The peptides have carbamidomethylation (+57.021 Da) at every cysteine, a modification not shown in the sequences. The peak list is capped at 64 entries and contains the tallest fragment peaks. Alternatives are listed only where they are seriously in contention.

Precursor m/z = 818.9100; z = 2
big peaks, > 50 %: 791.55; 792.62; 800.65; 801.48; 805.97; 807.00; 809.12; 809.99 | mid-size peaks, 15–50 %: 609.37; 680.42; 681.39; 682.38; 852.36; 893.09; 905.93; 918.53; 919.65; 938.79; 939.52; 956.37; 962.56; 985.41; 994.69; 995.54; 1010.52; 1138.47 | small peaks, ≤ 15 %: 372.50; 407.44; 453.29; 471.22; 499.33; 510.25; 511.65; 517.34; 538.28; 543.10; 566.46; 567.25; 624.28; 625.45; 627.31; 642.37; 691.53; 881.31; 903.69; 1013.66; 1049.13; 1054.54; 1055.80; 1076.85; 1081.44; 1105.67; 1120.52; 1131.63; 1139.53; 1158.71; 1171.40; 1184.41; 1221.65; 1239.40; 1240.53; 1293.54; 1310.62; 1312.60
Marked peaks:
453.29  y5
510.25  y6
624.28  y8
852.36  y12
939.52  y13
1010.52  y14
1081.44  y15
1138.47  y16
1239.40  y17
1310.62  y18
691.53  y19(2+)
499.33  b6
627.31  b8
956.37  b13
1013.66  b14
1184.41  b17
1312.60  b19
1120.52  y16-H2O
1221.65  y17-H2O
1293.54  y18-NH3
538.28  b7-H2O
609.37  b8-H2O
680.42  b9-H2O
881.31  b12-H2O
995.54  b14-H2O
471.22  a6
1139.53  y16 M+1
1240.53  y17 M+1
Best match: AALAATGAASGGGGGGGGAGSR(+6.02)
P(correct): 0.99
PTMs: a heavy SILAC label on R22; Elemental formula: C57[13C]6H107N25O26; Calculated monoisotopic mass: 1635.8020 Da; Error: +2.1 ppm; Share of listed intensity explained: 29%; Protein match: Coiled-coil domain-containing protein 85C (CCDC85C, A6NKD9); Residues: 156-177; Observed mass: 1635.805 Da; Residues the ladder does not order: A1-L3, G18-A19, G20-R22

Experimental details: Sampled organism(s): Homo sapiens. Sample details: strain: 293T; material: cell lysate; extract: streptavidin affinity purification. The digestion used trypsin. The spectra were recorded on LTQ Orbitrap Velos. Fragment tolerance: 0.5 m/z.